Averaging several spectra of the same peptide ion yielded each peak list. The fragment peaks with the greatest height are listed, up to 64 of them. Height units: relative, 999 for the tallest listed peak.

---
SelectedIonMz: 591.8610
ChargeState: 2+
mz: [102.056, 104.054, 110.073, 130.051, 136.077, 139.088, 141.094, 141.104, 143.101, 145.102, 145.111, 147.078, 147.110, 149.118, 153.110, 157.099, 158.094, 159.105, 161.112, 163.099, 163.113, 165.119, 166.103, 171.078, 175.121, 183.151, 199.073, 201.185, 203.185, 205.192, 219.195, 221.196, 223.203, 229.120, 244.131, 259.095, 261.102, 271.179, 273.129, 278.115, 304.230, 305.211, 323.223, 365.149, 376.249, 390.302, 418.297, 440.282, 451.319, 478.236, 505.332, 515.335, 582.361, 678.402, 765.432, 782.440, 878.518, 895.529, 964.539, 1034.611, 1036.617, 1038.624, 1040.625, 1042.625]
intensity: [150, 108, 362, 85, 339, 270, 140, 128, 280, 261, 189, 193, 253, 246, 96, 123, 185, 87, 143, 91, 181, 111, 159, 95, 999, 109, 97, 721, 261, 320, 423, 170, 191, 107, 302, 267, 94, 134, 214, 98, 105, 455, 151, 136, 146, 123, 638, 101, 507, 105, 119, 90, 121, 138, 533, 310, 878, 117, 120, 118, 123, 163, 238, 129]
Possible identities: {"[iTRAQ8plex]-ISYNLLR": "99%"}
Monoisotopic mass: 1181.7075 Da
Intensity explained: 31%
Source protein: NADP-dependent malic enzyme (maeB, P76558)
Protein positions: 705-711
Order taken from the database: none
Annotated peaks: immonium Y = 136.077; y1-NH3 = 158.094; y1 = 175.121; y2-NH3 = 271.179; tag ion = 305.211; int(SYN) = 365.149; a1 = 390.302; b1 = 418.297; int(SYNL) = 478.236; b2 = 505.332; y4 = 515.335; y5 = 678.402; y6 = 765.432; b4 = 782.440; b5 = 895.529

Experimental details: The material is from Escherichia coli. The peptide ions were fragmented by HCD.